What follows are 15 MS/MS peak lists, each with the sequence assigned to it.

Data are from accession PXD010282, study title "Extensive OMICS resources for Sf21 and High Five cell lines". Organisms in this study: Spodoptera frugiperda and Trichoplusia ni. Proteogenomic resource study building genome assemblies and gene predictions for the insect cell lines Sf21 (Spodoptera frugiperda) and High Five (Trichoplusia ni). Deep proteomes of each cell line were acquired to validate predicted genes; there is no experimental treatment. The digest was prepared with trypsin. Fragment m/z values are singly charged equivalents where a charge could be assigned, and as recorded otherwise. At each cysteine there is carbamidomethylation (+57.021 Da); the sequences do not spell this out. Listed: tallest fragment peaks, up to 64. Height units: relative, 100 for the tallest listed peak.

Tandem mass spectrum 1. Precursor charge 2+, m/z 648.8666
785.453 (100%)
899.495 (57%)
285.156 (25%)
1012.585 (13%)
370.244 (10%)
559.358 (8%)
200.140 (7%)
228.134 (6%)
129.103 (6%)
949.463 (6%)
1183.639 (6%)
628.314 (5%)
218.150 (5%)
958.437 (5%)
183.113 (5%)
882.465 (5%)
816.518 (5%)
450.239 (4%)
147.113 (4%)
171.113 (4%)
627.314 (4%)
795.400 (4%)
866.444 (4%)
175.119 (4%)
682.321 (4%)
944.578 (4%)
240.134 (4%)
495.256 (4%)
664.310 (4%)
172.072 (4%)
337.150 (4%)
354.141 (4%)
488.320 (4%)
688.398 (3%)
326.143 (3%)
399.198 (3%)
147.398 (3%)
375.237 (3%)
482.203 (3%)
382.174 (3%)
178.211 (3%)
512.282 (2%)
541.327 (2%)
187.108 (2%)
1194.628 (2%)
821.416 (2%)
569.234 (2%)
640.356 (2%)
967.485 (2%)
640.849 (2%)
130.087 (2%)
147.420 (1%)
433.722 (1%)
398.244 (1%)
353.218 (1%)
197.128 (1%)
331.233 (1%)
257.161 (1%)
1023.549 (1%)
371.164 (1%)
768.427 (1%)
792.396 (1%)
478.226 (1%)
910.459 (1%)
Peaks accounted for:
175.12  y1+
375.24  y3+
488.32  y4+
559.36  y5+
688.40  y6+
785.45  y7+
899.50  y8+
1012.59  y9+
1183.64  y11+
171.11  b2+
285.16  b3+
398.24  b4+
512.28  b5+
1023.55  b10+
768.43  y7-NH3+
882.47  y8-NH3+
495.26  b5-NH3+
792.40  b8-NH3+
257.16  a3+
370.24  a4+
640.36  prec-NH3++
172.07  int. GN
200.14  int. NI-CO
228.13  int. NI
399.20  int. GNIN
Hits:
1. IGNINPEALTVR (almost certain, 99%)
Intensity explained: 70%
Residues whose order the peaks leave open: none

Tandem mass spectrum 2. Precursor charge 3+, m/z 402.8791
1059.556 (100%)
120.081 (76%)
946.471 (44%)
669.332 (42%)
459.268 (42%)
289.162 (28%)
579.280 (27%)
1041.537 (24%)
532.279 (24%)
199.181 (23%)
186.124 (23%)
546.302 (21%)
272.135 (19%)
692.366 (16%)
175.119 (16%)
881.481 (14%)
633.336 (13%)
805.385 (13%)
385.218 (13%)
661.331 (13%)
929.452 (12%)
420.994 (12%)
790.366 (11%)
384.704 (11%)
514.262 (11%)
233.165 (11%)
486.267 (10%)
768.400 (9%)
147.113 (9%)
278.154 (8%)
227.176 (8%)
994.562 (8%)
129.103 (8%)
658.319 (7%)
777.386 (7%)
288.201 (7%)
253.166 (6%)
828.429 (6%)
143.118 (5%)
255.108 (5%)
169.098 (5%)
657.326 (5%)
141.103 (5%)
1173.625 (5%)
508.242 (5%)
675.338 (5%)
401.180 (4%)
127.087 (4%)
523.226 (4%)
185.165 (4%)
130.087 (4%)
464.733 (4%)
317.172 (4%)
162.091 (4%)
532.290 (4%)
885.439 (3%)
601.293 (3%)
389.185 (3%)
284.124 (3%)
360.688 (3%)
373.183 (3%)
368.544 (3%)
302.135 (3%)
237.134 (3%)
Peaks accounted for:
175.12  y1+
289.16  y2+
459.27  y4+
546.30  y5+
675.34  y6+
790.37  y7+
946.47  y8+
1059.56  y9+
532.29  b4+
661.33  b5+
805.39  b7+
272.14  y2-NH3+
385.22  y3-NH3+
657.33  y6-H2O+
658.32  y6-NH3+
929.45  y8-NH3+
464.73  y8-H2O++
1041.54  y9-H2O+
508.24  b9-NH3++
233.17  a2+
633.34  a5+
777.39  a7+
401.18  int. RDE
514.26  int. LRDE
120.08  imm F
Hits:
1. FLRDESGLNR (almost certain, 99%)
Intensity explained: 59%
Residues whose order the peaks leave open: none

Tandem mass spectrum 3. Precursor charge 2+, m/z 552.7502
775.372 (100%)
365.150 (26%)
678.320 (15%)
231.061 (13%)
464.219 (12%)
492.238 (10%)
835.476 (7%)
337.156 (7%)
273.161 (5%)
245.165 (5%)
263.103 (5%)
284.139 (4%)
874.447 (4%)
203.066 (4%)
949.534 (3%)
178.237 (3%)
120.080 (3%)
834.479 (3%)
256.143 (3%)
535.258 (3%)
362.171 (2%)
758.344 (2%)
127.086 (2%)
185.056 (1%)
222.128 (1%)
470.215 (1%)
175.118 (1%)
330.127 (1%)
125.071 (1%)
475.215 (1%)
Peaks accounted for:
175.12  y1+
492.24  y3+
678.32  y4+
775.37  y5+
874.45  y6+
231.06  b2+
330.13  b3+
475.22  y3-NH3+
758.34  y5-NH3+
203.07  a2+
256.14  int. PW-CO
284.14  int. PW
470.22  int. PWW
Hits:
1. DDVPWWMR (almost certain, 99%)
Intensity explained: 64%
Residues whose order the peaks leave open: W6-M7

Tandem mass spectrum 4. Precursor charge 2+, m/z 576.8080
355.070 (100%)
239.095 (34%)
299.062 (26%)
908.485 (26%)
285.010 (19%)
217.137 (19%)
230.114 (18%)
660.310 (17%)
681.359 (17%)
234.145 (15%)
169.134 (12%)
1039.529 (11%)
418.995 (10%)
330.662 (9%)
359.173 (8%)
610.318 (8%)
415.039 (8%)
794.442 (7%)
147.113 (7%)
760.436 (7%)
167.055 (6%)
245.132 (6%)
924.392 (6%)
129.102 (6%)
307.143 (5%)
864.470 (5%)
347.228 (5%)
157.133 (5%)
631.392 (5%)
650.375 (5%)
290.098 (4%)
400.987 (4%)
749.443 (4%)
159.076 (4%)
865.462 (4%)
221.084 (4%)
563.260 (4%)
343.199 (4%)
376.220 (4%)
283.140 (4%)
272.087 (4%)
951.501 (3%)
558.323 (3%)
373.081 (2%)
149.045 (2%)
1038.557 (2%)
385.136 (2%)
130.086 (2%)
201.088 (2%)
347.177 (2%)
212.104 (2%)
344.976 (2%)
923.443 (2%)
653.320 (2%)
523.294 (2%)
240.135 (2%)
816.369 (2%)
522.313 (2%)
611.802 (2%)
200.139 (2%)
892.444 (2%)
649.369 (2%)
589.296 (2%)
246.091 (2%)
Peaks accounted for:
147.11  y1+
376.22  y3+
610.32  y5+
681.36  y6+
794.44  y7+
908.49  y8+
1039.53  y9+
245.13  b2+
359.17  b3+
129.10  y1-H2O+
130.09  y1-NH3+
217.14  a2+
Hits:
1. IMNLASFTQK (almost certain, 99%)
Intensity explained: 23%
Residues whose order the peaks leave open: S6-F7, T8-Q9

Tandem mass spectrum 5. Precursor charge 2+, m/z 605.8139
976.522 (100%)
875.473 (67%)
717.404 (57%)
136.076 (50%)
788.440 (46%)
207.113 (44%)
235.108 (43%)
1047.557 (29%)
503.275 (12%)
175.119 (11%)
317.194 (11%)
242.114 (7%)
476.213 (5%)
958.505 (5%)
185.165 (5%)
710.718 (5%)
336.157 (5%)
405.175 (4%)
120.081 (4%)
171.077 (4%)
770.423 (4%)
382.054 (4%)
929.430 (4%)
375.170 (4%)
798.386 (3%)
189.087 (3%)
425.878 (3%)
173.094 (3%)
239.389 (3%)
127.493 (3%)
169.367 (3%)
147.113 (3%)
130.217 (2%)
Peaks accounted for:
175.12  y1+
317.19  y3+
503.28  y4+
717.40  y6+
788.44  y7+
875.47  y8+
976.52  y9+
1047.56  y10+
235.11  b2+
336.16  b3+
770.42  y7-H2O+
958.51  y9-H2O+
405.18  b4-H2O+
476.21  b5-H2O+
207.11  a2+
171.08  int. TS-H2O
173.09  int. AT
189.09  int. TS
136.08  imm Y
Hits:
1. YATSALTWAAR (almost certain, 99%)
Intensity explained: 91%
Residues whose order the peaks leave open: L6-T7

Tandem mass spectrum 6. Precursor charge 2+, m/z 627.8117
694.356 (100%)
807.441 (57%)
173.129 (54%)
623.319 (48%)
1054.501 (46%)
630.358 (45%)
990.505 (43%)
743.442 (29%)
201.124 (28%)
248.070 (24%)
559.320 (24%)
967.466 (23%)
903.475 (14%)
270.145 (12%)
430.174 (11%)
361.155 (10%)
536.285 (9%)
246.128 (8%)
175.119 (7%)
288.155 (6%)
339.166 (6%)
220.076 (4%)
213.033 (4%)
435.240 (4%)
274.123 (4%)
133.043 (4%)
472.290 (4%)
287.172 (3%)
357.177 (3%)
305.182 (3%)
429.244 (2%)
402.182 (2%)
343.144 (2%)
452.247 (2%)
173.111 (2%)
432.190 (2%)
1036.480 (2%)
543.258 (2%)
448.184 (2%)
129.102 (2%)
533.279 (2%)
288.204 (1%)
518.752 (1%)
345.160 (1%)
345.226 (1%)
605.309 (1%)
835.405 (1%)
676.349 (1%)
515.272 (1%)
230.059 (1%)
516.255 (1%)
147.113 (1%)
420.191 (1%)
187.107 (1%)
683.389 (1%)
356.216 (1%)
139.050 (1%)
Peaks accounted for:
175.12  y1+
288.20  y2+
435.24  y3+
536.29  y4+
623.32  y5+
694.36  y6+
807.44  y7+
967.47  y8+
1054.50  y9+
201.12  b2+
288.16  b3+
448.18  b4+
472.29  y4-CH4SO+
559.32  y5-CH4SO+
605.31  y5-H2O+
630.36  y6-CH4SO+
676.35  y6-H2O+
339.17  y6-NH3++
743.44  y7-CH4SO+
903.48  y8-CH4SO+
990.51  y9-CH4SO+
1036.48  y9-H2O+
518.75  y9-H2O++
270.15  b3-H2O+
430.17  b4-H2O+
543.26  b5-H2O+
173.13  a2+
420.19  a4+
220.08  int. SC-CO
230.06  int. SC-H2O
246.13  int. CL-CO
248.07  int. SC
274.12  int. CL
343.14  int. LSC-H2O
345.16  int. CLA
361.16  int. LSC
432.19  int. SCLA
133.04  imm C(cam)
Hits:
1. SLSCLASTM(ox)IR (almost certain, 99%)
Intensity explained: 95%
Residues whose order the peaks leave open: S1-L2

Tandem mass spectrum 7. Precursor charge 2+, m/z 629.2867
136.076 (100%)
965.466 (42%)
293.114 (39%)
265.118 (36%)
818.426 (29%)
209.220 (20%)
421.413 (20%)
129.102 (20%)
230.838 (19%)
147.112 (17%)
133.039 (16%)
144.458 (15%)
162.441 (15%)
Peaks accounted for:
147.11  y1+
818.43  y7+
965.47  y8+
293.11  b2+
129.10  y1-H2O+
265.12  a2+
136.08  imm Y
Hits:
1. YEM(ox)SQDLLDK (highly likely, 90%)
Intensity explained: 73%
Residues whose order the peaks leave open: Y1-E2, S4-D9

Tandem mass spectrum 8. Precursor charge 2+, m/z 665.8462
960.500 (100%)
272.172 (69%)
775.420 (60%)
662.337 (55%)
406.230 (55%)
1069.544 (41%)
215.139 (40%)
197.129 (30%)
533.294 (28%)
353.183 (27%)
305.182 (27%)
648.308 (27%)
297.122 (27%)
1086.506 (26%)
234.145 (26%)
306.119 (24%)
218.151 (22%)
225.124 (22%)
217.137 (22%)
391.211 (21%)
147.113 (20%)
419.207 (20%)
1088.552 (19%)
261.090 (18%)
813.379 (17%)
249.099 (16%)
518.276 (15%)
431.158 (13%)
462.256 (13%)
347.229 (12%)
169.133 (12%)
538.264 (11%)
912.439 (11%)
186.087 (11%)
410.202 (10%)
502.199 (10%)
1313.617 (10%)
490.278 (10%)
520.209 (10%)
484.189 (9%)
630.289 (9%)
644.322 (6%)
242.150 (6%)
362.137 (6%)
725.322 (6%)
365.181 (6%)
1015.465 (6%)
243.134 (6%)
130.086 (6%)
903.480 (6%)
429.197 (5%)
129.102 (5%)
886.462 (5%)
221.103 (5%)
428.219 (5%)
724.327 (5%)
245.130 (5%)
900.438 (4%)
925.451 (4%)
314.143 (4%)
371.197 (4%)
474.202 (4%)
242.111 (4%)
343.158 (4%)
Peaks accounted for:
147.11  y1+
234.15  y2+
347.23  y3+
462.26  y4+
533.29  y5+
662.34  y6+
775.42  y7+
903.48  y8+
960.50  y9+
1088.55  y10+
243.13  b2+
371.20  b3+
428.22  b4+
129.10  y1-H2O+
130.09  y1-NH3+
644.32  y6-H2O+
225.12  b2-H2O+
353.18  b3-H2O+
410.20  b4-H2O+
538.26  b5-H2O+
215.14  a2+
186.09  int. QG
242.15  int. LQ
429.20  int. IEAD
Hits:
1. ELQGQIEADISK (almost certain, 99%)
Intensity explained: 44%
Residues whose order the peaks leave open: E1-L2

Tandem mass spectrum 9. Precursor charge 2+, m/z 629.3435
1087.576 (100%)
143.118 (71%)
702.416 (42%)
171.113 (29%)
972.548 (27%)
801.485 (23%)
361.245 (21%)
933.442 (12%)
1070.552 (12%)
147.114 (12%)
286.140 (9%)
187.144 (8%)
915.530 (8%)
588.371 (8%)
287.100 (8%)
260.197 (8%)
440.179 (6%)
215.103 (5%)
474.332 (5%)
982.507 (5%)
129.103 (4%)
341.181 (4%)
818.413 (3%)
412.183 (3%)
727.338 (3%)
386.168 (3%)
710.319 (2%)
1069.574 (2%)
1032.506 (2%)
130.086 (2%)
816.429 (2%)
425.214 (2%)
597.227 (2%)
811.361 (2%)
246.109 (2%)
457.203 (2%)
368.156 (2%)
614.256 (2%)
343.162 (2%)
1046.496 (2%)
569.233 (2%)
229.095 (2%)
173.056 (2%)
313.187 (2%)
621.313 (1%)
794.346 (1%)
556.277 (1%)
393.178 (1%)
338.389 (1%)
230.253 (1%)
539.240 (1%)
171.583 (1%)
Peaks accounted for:
147.11  y1+
260.20  y2+
361.25  y3+
474.33  y4+
588.37  y5+
702.42  y6+
801.49  y7+
915.53  y8+
972.55  y9+
1087.58  y10+
171.11  b2+
286.14  b3+
343.16  b4+
457.20  b5+
556.28  b6+
129.10  y1-H2O+
130.09  y1-NH3+
1069.57  y10-H2O+
1070.55  y10-NH3+
440.18  b5-NH3+
143.12  a2+
173.06  int. DG
215.10  int. VD
229.10  int. NN
287.10  int. DGN
386.17  int. VDGN
Hits:
1. AVDGNVNNITIK (almost certain, 99%)
Intensity explained: 85%
Residues whose order the peaks leave open: A1-V2

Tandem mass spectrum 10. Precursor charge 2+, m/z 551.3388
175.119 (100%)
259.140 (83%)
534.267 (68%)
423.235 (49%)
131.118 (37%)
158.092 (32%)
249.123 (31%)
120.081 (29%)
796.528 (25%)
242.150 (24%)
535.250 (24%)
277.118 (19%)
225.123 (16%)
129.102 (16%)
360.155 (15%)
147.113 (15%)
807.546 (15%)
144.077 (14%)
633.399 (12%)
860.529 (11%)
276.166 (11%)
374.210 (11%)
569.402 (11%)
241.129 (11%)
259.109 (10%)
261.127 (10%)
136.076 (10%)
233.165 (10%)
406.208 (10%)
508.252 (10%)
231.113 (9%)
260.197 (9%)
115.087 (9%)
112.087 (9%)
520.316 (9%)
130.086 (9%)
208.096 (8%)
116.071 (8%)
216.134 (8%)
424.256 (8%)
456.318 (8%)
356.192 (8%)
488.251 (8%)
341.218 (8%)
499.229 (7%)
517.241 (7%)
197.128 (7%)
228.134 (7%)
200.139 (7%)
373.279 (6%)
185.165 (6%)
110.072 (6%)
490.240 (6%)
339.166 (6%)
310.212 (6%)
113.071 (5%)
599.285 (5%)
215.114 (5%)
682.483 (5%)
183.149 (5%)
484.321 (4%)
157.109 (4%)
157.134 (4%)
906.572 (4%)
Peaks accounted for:
147.11  y1+
260.20  y2+
373.28  y3+
520.32  y4+
633.40  y5+
860.53  y7+
242.15  b2+
356.19  b3+
129.10  y1-H2O+
130.09  y1-NH3+
456.32  y4-CH4SO+
569.40  y5-CH4SO+
682.48  y6-CH4SO+
796.53  y7-CH4SO+
225.12  b2-NH3+
339.17  b3-NH3+
Hits:
1. LQNILM(ox)LLK (highly likely, 90%)
Intensity explained: 20%
Residues whose order the peaks leave open: L1-Q2

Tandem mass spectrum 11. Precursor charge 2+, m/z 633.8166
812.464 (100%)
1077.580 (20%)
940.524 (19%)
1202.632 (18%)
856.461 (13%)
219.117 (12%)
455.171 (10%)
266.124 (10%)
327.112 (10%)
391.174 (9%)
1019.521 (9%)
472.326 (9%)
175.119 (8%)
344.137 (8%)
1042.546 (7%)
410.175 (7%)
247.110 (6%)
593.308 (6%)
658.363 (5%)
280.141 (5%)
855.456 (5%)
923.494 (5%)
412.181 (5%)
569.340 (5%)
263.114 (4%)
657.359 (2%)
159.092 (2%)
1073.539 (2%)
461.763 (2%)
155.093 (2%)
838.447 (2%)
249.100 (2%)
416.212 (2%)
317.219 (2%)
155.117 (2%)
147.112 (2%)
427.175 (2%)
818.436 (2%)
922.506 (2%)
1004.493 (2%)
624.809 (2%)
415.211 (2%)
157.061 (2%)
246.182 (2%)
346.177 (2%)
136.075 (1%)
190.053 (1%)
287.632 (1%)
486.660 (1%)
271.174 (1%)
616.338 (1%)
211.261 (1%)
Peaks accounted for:
175.12  y1+
472.33  y4+
812.46  y7+
940.52  y8+
1077.58  y9+
190.05  b1+
327.11  b2+
455.17  b3+
271.17  y2-NH3+
569.34  y5-H2O+
922.51  y8-H2O+
923.49  y8-NH3+
461.76  y8-H2O++
263.11  b2-CH4SO+
391.17  b3-CH4SO+
427.18  a3+
624.81  prec-H2O++
266.12  int. HQ
412.18  int. PQDA
Hits:
1. (ac)-M(ox)HQPQDAIIR (almost certain, 99%)
Intensity explained: 62%
Residues whose order the peaks leave open: P4-D6, A7-I9

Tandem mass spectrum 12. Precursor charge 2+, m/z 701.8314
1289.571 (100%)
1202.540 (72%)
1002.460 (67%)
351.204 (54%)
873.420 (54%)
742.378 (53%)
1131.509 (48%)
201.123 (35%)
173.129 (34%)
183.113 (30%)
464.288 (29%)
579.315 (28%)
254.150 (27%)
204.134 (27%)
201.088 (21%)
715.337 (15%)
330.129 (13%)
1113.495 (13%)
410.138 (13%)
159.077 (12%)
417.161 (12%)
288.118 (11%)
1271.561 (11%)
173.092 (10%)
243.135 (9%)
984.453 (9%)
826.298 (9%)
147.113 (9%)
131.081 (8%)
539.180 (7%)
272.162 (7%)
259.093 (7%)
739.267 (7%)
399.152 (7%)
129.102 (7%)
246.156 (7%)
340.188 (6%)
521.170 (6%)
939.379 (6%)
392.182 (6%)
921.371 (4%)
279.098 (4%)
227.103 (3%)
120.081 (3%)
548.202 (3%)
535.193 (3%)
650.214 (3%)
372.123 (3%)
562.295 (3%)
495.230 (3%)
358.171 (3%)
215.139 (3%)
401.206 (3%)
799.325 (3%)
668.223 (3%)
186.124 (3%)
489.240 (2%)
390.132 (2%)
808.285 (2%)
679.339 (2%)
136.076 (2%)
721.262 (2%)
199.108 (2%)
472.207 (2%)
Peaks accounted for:
147.11  y1+
204.13  y2+
351.20  y3+
464.29  y4+
579.32  y5+
742.38  y6+
873.42  y7+
1002.46  y8+
1131.51  y9+
1202.54  y10+
1289.57  y11+
201.12  b2+
272.16  b3+
401.21  b4+
939.38  b8+
129.10  y1-H2O+
186.12  y2-H2O+
562.30  y5-NH3+
984.45  y8-H2O+
1113.50  y9-H2O+
1271.56  y11-H2O+
183.11  b2-H2O+
254.15  b3-H2O+
921.37  b8-H2O+
173.13  a2+
131.08  int. SA-CO
159.08  int. SA
173.09  int. AE-CO
201.09  int. AE
259.09  int. EE
279.10  int. YD
288.12  int. SAE
330.13  int. AEE
372.12  int. EEM-H2O
390.13  int. EEM
392.18  int. YDI
410.14  int. MYD
417.16  int. SAEE
539.18  int. EMYD
120.08  imm F
136.08  imm Y
Hits:
1. ISAEEMYDIFGK (almost certain, 99%)
Intensity explained: 89%
Residues whose order the peaks leave open: none

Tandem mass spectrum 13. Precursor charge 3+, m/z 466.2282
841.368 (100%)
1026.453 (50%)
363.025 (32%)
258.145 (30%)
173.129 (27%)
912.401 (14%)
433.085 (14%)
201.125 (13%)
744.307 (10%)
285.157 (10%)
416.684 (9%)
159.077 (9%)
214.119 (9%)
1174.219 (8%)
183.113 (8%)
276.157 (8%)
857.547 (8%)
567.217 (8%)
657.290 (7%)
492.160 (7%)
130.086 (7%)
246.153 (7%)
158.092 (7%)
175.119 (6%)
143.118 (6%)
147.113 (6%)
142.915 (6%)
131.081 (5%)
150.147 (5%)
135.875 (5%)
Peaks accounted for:
147.11  y1+
276.16  y2+
657.29  y5+
744.31  y6+
841.37  y7+
912.40  y8+
1026.45  y9+
201.13  b2+
130.09  y1-NH3+
258.15  y2-H2O+
183.11  b2-H2O+
173.13  a2+
131.08  int. SA-CO
159.08  int. SA
214.12  int. VN
285.16  int. AVN
Hits:
1. ISAVNAPSHEDEK (almost certain, 99%)
Intensity explained: 71%
Residues whose order the peaks leave open: I1-S2, A3-V4, H9-D11

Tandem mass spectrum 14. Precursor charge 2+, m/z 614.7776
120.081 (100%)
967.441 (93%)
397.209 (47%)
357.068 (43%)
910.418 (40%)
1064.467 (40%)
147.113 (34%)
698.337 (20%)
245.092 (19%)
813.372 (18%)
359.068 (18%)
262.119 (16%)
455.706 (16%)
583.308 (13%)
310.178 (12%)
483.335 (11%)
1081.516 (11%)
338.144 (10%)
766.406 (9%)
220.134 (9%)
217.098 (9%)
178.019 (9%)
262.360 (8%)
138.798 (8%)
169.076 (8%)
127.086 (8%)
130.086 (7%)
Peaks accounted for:
147.11  y1+
310.18  y2+
397.21  y3+
583.31  y5+
698.34  y6+
813.37  y7+
910.42  y8+
455.71  y8++
967.44  y9+
262.12  b2+
130.09  y1-NH3+
1064.47  y10-NH3+
245.09  b2-NH3+
120.08  imm F
Hits:
1. FNGPDDSVSYK (almost certain, 99%)
Intensity explained: 75%
Residues whose order the peaks leave open: F1-N2, S7-V8

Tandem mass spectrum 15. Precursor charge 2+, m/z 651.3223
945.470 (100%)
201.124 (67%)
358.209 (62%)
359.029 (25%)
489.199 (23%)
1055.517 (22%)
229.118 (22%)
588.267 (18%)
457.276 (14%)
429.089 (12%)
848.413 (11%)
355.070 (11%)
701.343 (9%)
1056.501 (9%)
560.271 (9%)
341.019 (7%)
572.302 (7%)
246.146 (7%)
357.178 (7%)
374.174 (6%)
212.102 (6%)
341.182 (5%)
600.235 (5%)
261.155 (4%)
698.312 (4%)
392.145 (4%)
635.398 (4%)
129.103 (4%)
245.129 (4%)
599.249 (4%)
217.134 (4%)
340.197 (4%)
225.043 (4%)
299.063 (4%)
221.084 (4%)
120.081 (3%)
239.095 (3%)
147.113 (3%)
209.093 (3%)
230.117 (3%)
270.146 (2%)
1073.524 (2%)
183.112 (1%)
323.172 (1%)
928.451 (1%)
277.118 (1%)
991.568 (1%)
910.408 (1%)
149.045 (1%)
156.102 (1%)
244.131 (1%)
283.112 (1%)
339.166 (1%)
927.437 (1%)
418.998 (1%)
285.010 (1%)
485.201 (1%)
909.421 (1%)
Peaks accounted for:
147.11  y1+
261.16  y2+
358.21  y3+
457.28  y4+
572.30  y5+
701.34  y6+
848.41  y7+
945.47  y8+
1073.52  y9+
229.12  b2+
357.18  b3+
129.10  y1-H2O+
244.13  y2-NH3+
340.20  y3-H2O+
341.18  y3-NH3+
1055.52  y9-H2O+
1056.50  y9-NH3+
339.17  b3-H2O+
201.12  a2+
212.10  int. PN
217.13  int. PF-CO
245.13  int. PF
277.12  int. FE
392.15  int. FED
489.20  int. PFED
588.27  int. PFEDV
120.08  imm F
Hits:
1. DIQPFEDVPNK (almost certain, 99%)
Intensity explained: 76%
Residues whose order the peaks leave open: D1-I2